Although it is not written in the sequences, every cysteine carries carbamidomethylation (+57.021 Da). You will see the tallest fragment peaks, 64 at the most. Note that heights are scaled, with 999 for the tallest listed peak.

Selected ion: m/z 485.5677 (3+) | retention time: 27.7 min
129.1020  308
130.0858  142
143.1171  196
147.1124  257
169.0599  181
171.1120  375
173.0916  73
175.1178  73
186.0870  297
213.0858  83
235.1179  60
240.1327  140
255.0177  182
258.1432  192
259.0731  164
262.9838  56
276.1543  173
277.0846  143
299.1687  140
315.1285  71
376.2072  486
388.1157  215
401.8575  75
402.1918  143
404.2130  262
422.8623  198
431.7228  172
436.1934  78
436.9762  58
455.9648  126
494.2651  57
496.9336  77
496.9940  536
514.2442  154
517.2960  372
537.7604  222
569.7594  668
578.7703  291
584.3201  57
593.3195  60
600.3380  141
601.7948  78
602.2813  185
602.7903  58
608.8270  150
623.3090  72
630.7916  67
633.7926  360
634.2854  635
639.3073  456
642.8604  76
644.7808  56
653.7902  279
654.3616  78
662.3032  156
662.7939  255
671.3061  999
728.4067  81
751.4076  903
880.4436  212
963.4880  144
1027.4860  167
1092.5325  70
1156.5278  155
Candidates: {"LGQEM(+15.99)EPHLQEK": "secure, 99%"}
PTMs: oxidation on M5
Molecular formula: C61H99N17O22S
Mass error: -4.0 ppm
Share of listed intensity explained: 70%
Protein match: Ubiquitin carboxyl-terminal hydrolase 25 (USP25, Q9UHP3)
Location: 993-1004
Taxon: Homo sapiens
Neutral mass: 1453.681 Da
Ion assignments:
y1-H2O 129.1020
y1-NH3 130.0858
a2 143.1171
y1 147.1124
b2 171.1120
int(GQ) 186.0870
int(PH) 235.1179
y2-H2O 258.1432
int(EM(+15.99)-H2O) 259.0731
y2 276.1543
int(EM(+15.99)) 277.0846
b3 299.1687
int(GQE) 315.1285
y6^2 376.2072
y3 404.2130
y7-H2O^2 431.7228
y8^2 514.2442
y4 517.2960
y9-H2O^2 569.7594
y9^2 578.7703
y10-H2O^2 633.7926
y10-NH3^2 634.2854
y11-CH4SO^2 639.3073
y11-H2O^2 662.3032
y11-NH3^2 662.7939
y11^2 671.3061
y6 751.4076
y7 880.4436
y8-CH4SO 963.4880
y8 1027.4860
y9-CH4SO 1092.5325
y9 1156.5278

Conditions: The sample was prepared from Homo sapiens. Fragmentation method: HCD.